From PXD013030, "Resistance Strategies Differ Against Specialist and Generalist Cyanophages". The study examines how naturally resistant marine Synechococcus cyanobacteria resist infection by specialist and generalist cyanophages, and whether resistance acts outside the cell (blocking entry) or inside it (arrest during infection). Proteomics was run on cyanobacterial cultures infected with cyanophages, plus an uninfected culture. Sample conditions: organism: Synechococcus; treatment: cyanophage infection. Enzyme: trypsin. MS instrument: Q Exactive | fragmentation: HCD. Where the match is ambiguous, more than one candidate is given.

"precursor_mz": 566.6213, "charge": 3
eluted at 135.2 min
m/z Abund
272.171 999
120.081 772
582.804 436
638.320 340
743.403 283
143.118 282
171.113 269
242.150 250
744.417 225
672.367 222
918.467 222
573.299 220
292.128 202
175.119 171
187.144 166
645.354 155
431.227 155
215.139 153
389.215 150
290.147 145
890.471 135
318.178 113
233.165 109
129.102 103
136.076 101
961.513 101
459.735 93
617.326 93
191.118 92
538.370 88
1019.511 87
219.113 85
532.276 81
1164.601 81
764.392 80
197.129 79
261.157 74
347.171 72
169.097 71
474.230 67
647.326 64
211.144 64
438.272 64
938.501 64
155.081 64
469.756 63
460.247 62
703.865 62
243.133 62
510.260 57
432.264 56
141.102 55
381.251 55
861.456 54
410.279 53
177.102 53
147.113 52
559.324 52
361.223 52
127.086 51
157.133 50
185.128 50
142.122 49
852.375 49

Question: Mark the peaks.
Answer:
mz,ion
120.081,F immonium
582.804,y10++
638.320,y11-H2O++
744.417,y6
292.128,b3
175.119,y1
645.354,y5
290.147,y2
532.276,y4
1164.601,y10
647.326,y11++
938.501,y8
469.756,y8++
703.865,y12++

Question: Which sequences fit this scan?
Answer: SGFIEPEGHVILEDR
Confidence: 99%
Alternative assignments: nothing close
Another precursor seems to contribute: GIAFAVVSDPR (2+), giving b2 171.113, b3 242.150, y2 272.171, b4 389.215, y4 474.230, b6 559.324, y5 573.299, y6 672.367, y7 743.403, y8 890.471, y9 961.513